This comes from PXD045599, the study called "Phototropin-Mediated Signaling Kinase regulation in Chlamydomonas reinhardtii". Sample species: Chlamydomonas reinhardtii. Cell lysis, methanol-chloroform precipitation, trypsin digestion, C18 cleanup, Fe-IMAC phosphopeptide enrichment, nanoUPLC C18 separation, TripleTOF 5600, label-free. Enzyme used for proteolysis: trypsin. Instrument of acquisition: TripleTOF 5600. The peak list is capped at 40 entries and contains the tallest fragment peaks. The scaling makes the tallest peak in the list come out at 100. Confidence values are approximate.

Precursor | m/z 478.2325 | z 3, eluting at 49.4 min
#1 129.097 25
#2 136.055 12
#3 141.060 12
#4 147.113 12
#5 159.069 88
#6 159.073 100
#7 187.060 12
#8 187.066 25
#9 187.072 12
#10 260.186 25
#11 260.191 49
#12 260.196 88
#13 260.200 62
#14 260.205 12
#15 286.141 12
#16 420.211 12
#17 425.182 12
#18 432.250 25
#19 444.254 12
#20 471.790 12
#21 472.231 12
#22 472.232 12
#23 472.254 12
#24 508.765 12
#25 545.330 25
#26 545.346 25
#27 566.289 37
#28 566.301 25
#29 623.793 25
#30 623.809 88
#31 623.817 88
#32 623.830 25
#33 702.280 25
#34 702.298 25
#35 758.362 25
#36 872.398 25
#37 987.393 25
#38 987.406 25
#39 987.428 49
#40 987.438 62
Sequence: DADDERADIGDLK [99%]
Modified residues: none; Molecular formula: C57H93N17O26; Theoretical neutral mass: 1431.6478 Da; Error: +19.4 ppm; Backbone bonds with an ion: 9 of 12; Organism: Chlamydomonas reinhardtii; Residues whose order the peaks leave open: D1-A2, A7-D8, G10-D11
Fragment matches: 147.11 [y1], 260.20 [y2], 432.25 [y4], 545.33 [y5], 444.25 [y8++], 508.77 [y9++], 566.29 [y10++], 623.79 [y11++], 187.07 [b2], 702.28 [b6], 286.14 [internal-DIG]